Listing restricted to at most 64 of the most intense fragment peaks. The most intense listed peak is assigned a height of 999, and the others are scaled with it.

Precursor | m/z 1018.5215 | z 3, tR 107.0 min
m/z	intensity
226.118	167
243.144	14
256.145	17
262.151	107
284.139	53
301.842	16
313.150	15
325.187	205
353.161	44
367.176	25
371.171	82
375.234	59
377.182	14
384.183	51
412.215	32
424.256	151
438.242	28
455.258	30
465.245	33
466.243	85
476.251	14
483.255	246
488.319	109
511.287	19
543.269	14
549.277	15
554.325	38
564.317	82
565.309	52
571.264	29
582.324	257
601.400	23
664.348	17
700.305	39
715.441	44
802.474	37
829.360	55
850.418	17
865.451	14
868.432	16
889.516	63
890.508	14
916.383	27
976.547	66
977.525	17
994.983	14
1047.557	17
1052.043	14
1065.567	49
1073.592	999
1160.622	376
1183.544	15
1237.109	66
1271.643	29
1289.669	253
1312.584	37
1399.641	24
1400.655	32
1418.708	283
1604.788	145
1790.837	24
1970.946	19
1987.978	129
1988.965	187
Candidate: ASPQVVPWSLPTWWEESPSSSNILISR
ID confidence: 0.99
PTMs: none
Theoretical neutral mass: 3052.5294 Da
Error: +4.3 ppm
Matched intensity: 85%
Backbone bonds with an ion: 19 of 26
Source protein: Heterokaryon incompatibility domain-containing protein (SMACR_08659, A0A8S8ZJJ4)
Species: Sordaria macrospora
Order taken from the database: A1-Q4, P7-W8, S9-L10, P11-T12, S26-R27
Labelled peaks: 226.118 (int(PQ)), 256.145 (int(PW-CO)), 262.151 (y2), 284.139 (int(PW)), 313.150 (int(SPQ)), 325.187 (int(PQV)), 353.161 (int(PWS-H2O)), 371.171 (int(PWS)), 375.234 (y3), 384.183 (b4), 412.215 (int(SPQV)), 424.256 (int(PQVV)), 455.258 (a5), 465.245 (b5-H2O), 483.255 (b5), 488.319 (y4), 554.325 (a6), 564.317 (b6-H2O), 571.264 (int(PTWW)), 582.324 (b6), 601.400 (y5), 700.305 (int(PTWWE)), 715.441 (y6), 802.474 (y7), 865.451 (b8), 889.516 (y8), 976.547 (y9), 994.983 (y17²⁺), 1047.557 (b10-H2O), 1065.567 (b10), 1073.592 (y10), 1160.622 (y11), 1271.643 (y12-H2O), 1289.669 (y12), 1418.708 (y13), 1604.788 (y14), 1790.837 (y15), 1970.946 (y17-H2O), 1988.965 (y17)

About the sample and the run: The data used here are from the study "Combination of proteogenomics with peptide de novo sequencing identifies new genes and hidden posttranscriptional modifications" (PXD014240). The biological material was derived from Sordaria macrospora. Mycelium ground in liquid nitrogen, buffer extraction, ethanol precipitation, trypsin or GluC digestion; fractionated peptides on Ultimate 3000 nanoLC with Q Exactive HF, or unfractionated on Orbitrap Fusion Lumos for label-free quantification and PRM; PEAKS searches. Digestion: trypsin.